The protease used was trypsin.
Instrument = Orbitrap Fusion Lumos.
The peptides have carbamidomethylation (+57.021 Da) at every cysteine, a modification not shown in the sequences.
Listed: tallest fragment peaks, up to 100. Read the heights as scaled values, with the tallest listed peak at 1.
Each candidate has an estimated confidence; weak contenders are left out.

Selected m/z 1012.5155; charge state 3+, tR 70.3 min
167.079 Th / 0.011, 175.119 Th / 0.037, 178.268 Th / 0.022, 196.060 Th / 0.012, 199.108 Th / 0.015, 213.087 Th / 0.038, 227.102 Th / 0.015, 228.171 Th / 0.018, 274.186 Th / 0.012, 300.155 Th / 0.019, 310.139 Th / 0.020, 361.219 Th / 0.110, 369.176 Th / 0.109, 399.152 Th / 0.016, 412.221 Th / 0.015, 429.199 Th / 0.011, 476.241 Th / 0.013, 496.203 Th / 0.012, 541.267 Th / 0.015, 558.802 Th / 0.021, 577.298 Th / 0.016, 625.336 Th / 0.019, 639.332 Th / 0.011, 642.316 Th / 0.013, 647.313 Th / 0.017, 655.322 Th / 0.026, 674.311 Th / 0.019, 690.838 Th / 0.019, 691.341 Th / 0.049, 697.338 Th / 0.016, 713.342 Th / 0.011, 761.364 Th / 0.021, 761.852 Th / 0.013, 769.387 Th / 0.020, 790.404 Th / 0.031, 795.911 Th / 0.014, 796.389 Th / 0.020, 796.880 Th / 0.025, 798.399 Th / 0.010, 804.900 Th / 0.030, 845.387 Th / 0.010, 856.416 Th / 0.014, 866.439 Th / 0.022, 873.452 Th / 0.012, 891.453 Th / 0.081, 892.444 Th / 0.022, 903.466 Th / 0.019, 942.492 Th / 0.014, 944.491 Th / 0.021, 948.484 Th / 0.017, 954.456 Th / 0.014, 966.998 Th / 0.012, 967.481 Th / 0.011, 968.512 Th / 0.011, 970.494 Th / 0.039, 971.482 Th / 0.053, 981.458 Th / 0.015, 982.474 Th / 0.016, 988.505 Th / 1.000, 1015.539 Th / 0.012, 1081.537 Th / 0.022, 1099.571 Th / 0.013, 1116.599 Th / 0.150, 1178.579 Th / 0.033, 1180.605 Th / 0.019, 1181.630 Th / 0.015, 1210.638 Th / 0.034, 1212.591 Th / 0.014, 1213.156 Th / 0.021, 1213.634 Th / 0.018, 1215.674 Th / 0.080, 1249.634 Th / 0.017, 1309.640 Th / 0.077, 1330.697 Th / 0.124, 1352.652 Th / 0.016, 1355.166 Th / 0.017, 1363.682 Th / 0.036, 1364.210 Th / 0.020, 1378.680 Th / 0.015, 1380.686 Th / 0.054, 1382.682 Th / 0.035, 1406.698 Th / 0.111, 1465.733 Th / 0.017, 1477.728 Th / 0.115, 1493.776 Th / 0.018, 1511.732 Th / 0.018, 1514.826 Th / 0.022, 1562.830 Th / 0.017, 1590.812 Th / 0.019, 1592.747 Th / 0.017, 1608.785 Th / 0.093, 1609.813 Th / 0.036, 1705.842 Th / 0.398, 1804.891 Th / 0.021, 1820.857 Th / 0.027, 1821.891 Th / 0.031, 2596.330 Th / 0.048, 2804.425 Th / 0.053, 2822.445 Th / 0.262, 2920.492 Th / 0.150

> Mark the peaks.
mz,ion
175.119,y1
199.108,int PT
213.087,b2
227.102,int PE
228.171,int VK
274.186,y2
300.155,int VEA
310.139,b3
361.219,y3
399.152,int PEGD
412.221,int PTNV
429.199,int EAID
476.241,y4
496.203,b5
558.802,y10++
577.298,y5
647.313,b12++
674.311,y6-NH3
691.341,y6
761.364,b14++
790.404,y7
796.880,b15++
873.452,y8-H2O
891.453,y8
970.494,y9-H2O
971.482,y9-NH3
981.458,b9
988.505,y9
1099.571,y10-NH3
1116.599,y10
1213.156,y22++
1215.674,y11
1330.697,y12
1514.826,y14
1592.747,b15
1705.842,b16
1820.857,b17
2920.492,y27

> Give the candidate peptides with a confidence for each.
- DPPEGDTIRPTNVEAIDVKPTVNTDSVR 0.99

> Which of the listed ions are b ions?
b2, b3, b5, b9, b12, b14, b15, b16 and b17.

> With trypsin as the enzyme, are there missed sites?
Missed sites: 0.

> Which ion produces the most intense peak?
The m/z 988.505 peak is y9, meaning the last 9 residues (PTVNTDSVR), charge 1+.

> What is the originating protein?
Ras-related protein Rab-11A (g.7396, A0A1B6EXL9, Cuerna arida), residues 183 to 210.